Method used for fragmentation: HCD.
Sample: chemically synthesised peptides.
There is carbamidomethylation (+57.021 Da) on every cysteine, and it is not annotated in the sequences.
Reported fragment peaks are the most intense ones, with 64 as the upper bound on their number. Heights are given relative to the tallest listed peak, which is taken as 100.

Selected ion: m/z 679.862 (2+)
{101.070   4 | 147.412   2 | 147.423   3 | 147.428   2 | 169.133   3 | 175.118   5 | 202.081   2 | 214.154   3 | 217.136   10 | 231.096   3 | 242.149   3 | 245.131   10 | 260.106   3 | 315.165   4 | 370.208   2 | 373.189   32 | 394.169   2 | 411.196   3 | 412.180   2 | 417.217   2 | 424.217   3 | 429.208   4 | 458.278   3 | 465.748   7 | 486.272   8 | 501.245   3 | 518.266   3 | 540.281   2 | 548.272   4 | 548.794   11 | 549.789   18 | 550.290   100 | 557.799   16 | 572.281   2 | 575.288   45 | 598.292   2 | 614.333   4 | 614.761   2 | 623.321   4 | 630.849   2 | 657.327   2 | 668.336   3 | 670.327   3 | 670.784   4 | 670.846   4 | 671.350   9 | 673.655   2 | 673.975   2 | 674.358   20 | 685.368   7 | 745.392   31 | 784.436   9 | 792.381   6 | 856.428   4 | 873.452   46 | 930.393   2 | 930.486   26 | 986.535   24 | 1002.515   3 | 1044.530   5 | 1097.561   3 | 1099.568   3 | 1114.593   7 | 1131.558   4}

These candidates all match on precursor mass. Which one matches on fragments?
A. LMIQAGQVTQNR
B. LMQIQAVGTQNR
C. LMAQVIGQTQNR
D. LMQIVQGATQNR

Option B: LMQIQAVGTQNR. Matched fragment ions of the b and y series: 11 for A, 17 for B, 7 for C and 11 for D.

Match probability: 99%
Labelled peaks: {"immonium Q": 101.070, "y1": 175.118, "QI-CO internal": 214.154, "a2": 217.136, "QI internal": 242.149, "b2": 245.131, "MQ internal": 260.106, "QIQ internal": 370.208, "b3": 373.189, "y3": 417.217, "a4": 458.278, "b4": 486.272, "y4-NH3": 501.245, "y4": 518.266, "y10-H2O^2": 548.794, "y10^2": 557.799, "y5": 575.288, "b5": 614.333, "y11^2": 623.321, "y6-NH3": 657.327, "b6-NH3": 668.336, "precursor-NH3^2": 671.350, "y6": 674.358, "b6": 685.368, "y7": 745.392, "b7": 784.436, "y8-NH3": 856.428, "y8": 873.452, "y9": 986.535, "y10-NH3": 1097.561, "y10": 1114.593}